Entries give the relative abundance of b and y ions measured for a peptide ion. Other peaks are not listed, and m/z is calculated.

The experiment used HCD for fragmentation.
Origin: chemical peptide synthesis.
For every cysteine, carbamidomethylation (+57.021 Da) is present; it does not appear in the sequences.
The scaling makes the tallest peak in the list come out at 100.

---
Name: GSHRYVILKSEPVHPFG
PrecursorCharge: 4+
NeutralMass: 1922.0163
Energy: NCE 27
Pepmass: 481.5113
data:
  145.061: 9  # b2
  219.614: 6  # b4^2
  223.108: 23  # y2
  301.146: 11  # b5^2
  320.160: 100  # y3
  327.174: 28  # y6^2
  350.680: 34  # b6^2
  381.221: 6  # b10^3
  407.222: 26  # b7^2
  424.235: 21  # b11^3
  438.221: 6  # b4
  456.586: 9  # b12^3
  457.219: 6  # y4
  463.764: 19  # b8^2
  489.609: 2  # b13^3
  499.259: 4  # y9^2
  527.811: 9  # b9^2
  535.295: 55  # b14^3
  547.975: 9  # y14^3
  555.801: 9  # y10^2
  571.327: 4  # b10^2
  593.662: 19  # y15^3
  601.284: 4  # b5
  612.343: 17  # y11^2
  635.849: 13  # b11^2
  653.341: 36  # y6
  661.877: 9  # y12^2
  684.375: 6  # b12^2
  700.353: 13  # b6
  733.909: 49  # b13^2
  782.383: 2  # y7
  802.439: 4  # b14^2
  813.437: 15  # b7
  869.415: 6  # y8
  926.521: 15  # b8
  997.510: 2  # y9

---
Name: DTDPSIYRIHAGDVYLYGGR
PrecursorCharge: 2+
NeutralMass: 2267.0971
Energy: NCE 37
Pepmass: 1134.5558
data:
  175.119: 10  # y1
  289.162: 5  # y3
  332.109: 4  # b3
  452.225: 6  # y4
  516.194: 3  # b5
  565.309: 4  # y5
  721.339: 9  # b13^2
  728.373: 4  # y6
  738.889: 3  # y13^2
  827.441: 36  # y7
  876.963: 4  # y15^2
  948.442: 5  # b8
  969.005: 100  # y17^2
  999.489: 11  # y9
  1070.526: 13  # y10
  1077.042: 4  # y19^2
  1207.585: 22  # y11
  1320.670: 13  # y12
  1441.671: 5  # b13

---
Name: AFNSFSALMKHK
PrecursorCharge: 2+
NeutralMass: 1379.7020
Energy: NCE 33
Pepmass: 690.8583
data:
  147.113: 35  # y1
  219.113: 100  # b2
  284.172: 95  # y2
  333.156: 37  # b3
  407.734: 5  # y7^2
  412.267: 43  # y3
  420.188: 31  # b4
  481.268: 8  # y8^2
  524.784: 16  # y9^2
  543.307: 38  # y4
  567.256: 4  # b5
  581.805: 45  # y10^2
  617.805: 2  # b11^2
  654.288: 3  # b6
  655.340: 15  # y11^2
  656.391: 29  # y5
  725.325: 4  # b7
  727.428: 35  # y6
  814.460: 97  # y7
  838.409: 4  # b8
  961.529: 54  # y8
  969.450: 3  # b9
  1048.561: 49  # y9
  1162.604: 45  # y10

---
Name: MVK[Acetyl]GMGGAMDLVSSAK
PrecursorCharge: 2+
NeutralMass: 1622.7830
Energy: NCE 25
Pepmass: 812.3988
data:
  147.113: 6  # y1
  231.116: 7  # b2
  305.182: 3  # y3
  392.214: 20  # y4
  401.222: 51  # b3
  458.243: 13  # b4
  491.282: 2  # y5
  583.781: 2  # y12^2
  589.284: 10  # b5
  604.366: 7  # y6
  697.344: 100  # y14^2
  719.393: 9  # y7
  746.879: 14  # y15^2
  774.364: 3  # b8
  850.434: 9  # y8
  921.471: 4  # y9
  978.492: 14  # y10
  1035.514: 64  # y11
  1166.554: 22  # y12
  1223.576: 82  # y13
  1232.584: 4  # b12
  1393.681: 14  # y14

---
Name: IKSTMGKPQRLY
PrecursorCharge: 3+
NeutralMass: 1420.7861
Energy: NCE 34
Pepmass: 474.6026
data:
  182.081: 20  # y1
  242.186: 7  # b2
  329.218: 2  # b3
  338.692: 19  # y5^2
  402.740: 4  # y6^2
  451.266: 4  # y3
  486.271: 3  # b9^2
  496.771: 15  # y8^2
  547.295: 12  # y9^2
  561.307: 1  # b5
  564.321: 7  # b10^2
  579.325: 7  # y4
  590.811: 50  # y10^2
  618.328: 3  # b6
  654.858: 24  # y11^2
  676.378: 100  # y5
  804.473: 5  # y6
  861.494: 20  # y7
  992.535: 10  # y8
  1093.582: 2  # y9
  1180.614: 3  # y10

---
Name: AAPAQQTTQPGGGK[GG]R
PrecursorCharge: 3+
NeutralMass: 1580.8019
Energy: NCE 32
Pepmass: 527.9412
data:
  143.081: 7  # b2
  175.119: 2  # y1
  240.134: 1  # b3
  311.171: 1  # b4
  343.191: 57  # y6^2
  439.230: 2  # b5
  474.278: 3  # y3
  531.300: 10  # y4
  567.289: 1  # b6
  588.321: 23  # y5
  668.336: 4  # b7
  685.374: 100  # y6
  720.371: 8  # y13^2
  769.384: 2  # b8
  813.433: 5  # y7
  897.442: 2  # b9
  914.480: 4  # y8
  1015.528: 3  # y9
  1143.587: 2  # y10

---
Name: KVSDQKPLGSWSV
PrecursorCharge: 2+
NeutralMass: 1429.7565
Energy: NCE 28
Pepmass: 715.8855
data:
  118.086: 4  # y1
  205.118: 43  # y2
  228.171: 37  # b2
  315.203: 14  # b3
  391.198: 23  # y3
  430.230: 89  # b4
  448.764: 2  # b8^2
  477.274: 4  # b9^2
  478.230: 4  # y4
  520.790: 7  # b10^2
  535.251: 7  # y5
  558.288: 23  # b5
  613.830: 66  # b11^2
  648.335: 45  # y6
  651.838: 4  # y12^2
  657.346: 57  # b12^2
  686.383: 80  # b6
  745.388: 100  # y7
  783.436: 4  # b7
  873.483: 18  # y8
  896.520: 23  # b8
  953.541: 14  # b9
  1001.541: 34  # y9
  1040.573: 23  # b10
  1116.568: 9  # y10
  1203.600: 61  # y11
  1226.653: 9  # b11
  1302.669: 18  # y12

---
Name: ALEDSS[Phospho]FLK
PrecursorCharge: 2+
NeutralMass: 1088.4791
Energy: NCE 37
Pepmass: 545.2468
data:
  147.113: 100  # y1
  185.128: 80  # b2
  260.197: 70  # y2
  407.265: 38  # y3
  776.323: 20  # y6
  905.365: 12  # y7

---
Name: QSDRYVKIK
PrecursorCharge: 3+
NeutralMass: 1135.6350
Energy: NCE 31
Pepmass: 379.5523
data:
  147.113: 100  # y1
  244.184: 4  # y4^2
  260.197: 46  # y2
  388.292: 37  # y3
  403.766: 16  # y6^2
  461.279: 14  # y7^2
  487.360: 10  # y4
  495.772: 20  # b8^2
  504.795: 33  # y8^2
  749.358: 23  # b6

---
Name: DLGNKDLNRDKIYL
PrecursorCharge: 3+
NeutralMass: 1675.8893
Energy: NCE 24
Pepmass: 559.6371
data:
  132.102: 19  # y1
  229.118: 25  # b2
  295.165: 44  # y2
  517.803: 56  # y8^2
  575.317: 12  # y9^2
  635.331: 25  # b11^2
  639.364: 6  # y10^2
  643.305: 25  # b6
  691.873: 56  # b12^2
  696.386: 6  # y11^2
  724.896: 100  # y12^2
  773.405: 25  # b13^2

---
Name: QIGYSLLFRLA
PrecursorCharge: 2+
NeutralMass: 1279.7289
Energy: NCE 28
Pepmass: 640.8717
data:
  203.139: 10  # y2
  242.150: 19  # b2
  299.171: 29  # b3
  359.240: 25  # y3
  462.235: 14  # b4
  491.790: 2  # y8^2
  506.309: 53  # y4
  539.806: 15  # b9^2
  549.267: 8  # b5
  576.842: 6  # y10^2
  596.348: 8  # b10^2
  619.393: 57  # y5
  662.351: 7  # b6
  732.477: 42  # y6
  775.435: 6  # b7
  819.509: 100  # y7
  922.503: 2  # b8
  982.572: 37  # y8
  1039.594: 100  # y9
  1078.604: 8  # b9
  1152.678: 2  # y10